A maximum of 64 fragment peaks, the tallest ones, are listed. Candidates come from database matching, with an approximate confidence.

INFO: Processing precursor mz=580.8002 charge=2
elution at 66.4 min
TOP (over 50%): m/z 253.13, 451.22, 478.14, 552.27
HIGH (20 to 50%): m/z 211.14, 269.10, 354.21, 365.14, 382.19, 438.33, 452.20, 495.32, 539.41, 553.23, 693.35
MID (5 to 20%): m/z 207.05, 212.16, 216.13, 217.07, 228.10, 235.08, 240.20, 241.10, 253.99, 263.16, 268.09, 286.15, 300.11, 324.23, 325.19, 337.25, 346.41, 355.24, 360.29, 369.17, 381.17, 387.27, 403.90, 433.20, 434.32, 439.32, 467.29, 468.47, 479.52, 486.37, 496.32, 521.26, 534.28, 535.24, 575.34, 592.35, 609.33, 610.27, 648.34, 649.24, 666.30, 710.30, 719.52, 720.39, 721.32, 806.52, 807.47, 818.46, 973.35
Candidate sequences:
  GNPLLNTPTSF: 0.99
Molecular formula: C52H81N13O17
Theoretical neutral mass: 1159.5873 Da
Mass error: -1.3 ppm
Matched intensity: 53%
Bonds covered: 7 of 10
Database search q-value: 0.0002
Neutral mass: 1159.586 Da
Peptide ends: one end was not made by the enzyme
Order taken from the database: G1-P3, S10-F11
Explained peaks: 235.08 y2-H2O | 253.13 y2 | 269.10 b3 | 354.21 y3 | 355.24 y3 iso1 | 365.14 b4-NH3 | 382.19 b4 | 433.20 y4-H2O | 451.22 y4 | 452.20 y4 iso1 | 495.32 b5 | 496.32 b5 iso1 | 534.28 y5-H2O | 552.27 y5 | 553.23 y5 iso1 | 592.35 b6-NH3 | 609.33 b6 | 648.34 y6-H2O | 649.24 y6-NH3 | 666.30 y6 | 693.35 b7-NH3 | 710.30 b7 | 807.47 b8

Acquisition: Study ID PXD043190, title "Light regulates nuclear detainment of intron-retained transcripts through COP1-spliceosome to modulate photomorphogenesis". The sample comes from Arabidopsis thaliana. Sample conditions: genotype: DCS6 overexpression (YFP tag); treatment: immunoprecipitation bait DCS6 (YFP tag). Protease: trypsin. Tandem mass spectra were obtained on Orbitrap Fusion by means of HCD fragmentation. Expect fragment mass errors of up to 0.5 m/z.